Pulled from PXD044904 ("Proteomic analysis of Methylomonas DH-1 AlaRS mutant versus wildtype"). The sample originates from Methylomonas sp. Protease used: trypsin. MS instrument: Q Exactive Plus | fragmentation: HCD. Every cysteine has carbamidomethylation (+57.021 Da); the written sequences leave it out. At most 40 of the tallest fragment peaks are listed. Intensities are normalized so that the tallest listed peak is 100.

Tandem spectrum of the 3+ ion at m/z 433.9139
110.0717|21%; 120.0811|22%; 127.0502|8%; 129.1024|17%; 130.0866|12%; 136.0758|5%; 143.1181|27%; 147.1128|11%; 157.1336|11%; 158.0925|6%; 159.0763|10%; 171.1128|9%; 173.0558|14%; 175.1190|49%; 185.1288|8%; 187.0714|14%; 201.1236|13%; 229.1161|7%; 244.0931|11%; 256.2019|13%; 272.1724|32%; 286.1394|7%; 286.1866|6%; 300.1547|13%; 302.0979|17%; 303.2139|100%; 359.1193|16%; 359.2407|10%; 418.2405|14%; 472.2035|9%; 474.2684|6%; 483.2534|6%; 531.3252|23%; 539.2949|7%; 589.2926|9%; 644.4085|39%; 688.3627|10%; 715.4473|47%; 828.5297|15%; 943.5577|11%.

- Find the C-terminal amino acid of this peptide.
  R, arginine.

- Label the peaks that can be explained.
  m/z 175.1190: y1
m/z 303.2139: y2
m/z 418.2405: y3
m/z 531.3252: y4
m/z 644.4085: y5
m/z 715.4473: y6
m/z 828.5297: y7
m/z 943.5577: y8
m/z 171.1128: b2
m/z 286.1394: b3
m/z 472.2035: b5
m/z 158.0925: y1-NH3
m/z 286.1866: y2-NH3
m/z 143.1181: a2
m/z 157.1336: int. LA-CO
m/z 159.0763: int. DA-CO
m/z 173.0558: int. GD
m/z 185.1288: int. LA
m/z 187.0714: int. DA
m/z 201.1236: int. DL-CO
m/z 229.1161: int. DL
m/z 244.0931: int. GDA
m/z 300.1547: int. ADL
m/z 302.0979: int. DAD
m/z 359.1193: int. GDAD

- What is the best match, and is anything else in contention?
  LGDADLAIIDKR
Assignment confidence: 99%

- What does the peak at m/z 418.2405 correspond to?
  The peak at m/z 418.2405 belongs to y3, i.e. the last 3 residues (DKR), charge 1+.

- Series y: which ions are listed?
  y1, y2, y3, y4, y5, y6, y7 and y8.